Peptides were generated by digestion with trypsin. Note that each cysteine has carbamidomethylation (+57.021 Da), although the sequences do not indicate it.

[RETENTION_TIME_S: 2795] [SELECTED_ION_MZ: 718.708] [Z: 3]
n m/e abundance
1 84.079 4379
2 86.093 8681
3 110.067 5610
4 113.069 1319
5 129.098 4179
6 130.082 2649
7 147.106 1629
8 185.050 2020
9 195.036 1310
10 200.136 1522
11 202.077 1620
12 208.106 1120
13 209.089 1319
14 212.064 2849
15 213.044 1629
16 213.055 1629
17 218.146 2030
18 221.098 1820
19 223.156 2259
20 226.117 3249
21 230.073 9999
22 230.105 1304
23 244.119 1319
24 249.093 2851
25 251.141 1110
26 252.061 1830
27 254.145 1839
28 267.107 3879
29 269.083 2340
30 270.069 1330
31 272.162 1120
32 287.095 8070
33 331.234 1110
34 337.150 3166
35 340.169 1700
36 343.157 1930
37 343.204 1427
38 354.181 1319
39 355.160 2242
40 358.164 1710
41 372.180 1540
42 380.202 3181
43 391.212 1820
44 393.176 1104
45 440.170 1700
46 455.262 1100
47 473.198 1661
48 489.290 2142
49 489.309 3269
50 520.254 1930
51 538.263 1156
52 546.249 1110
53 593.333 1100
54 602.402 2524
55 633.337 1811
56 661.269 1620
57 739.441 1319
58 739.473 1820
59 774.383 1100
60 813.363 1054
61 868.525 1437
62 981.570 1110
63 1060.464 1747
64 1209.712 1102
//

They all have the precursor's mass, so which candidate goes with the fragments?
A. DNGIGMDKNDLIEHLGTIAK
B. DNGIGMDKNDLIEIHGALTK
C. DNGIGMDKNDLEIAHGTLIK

Choice A (DNGIGMDKNDLIEHLGTIAK).

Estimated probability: 99%
Assigned peaks: 218.146: y2, 331.234: y3, 489.309: y5, 602.402: y6, 739.441: y7, 981.570: y9, 1209.712: y11, 230.073: b2, 287.095: b3, 473.198: b9++, 1060.464: b10, 129.098: y1-H2O, 130.082: y1-NH3, 200.136: y2-H2O, 212.064: b2-H2O, 213.055: b2-NH3, 269.083: b3-H2O, 270.069: b3-NH3, 440.170: b5-NH3, 813.363: b8-H2O, 202.077: a2, 254.145: int. LGT-H2O, 272.162: int. LGT, 343.157: int. NDL, 84.079: immonium K-NH3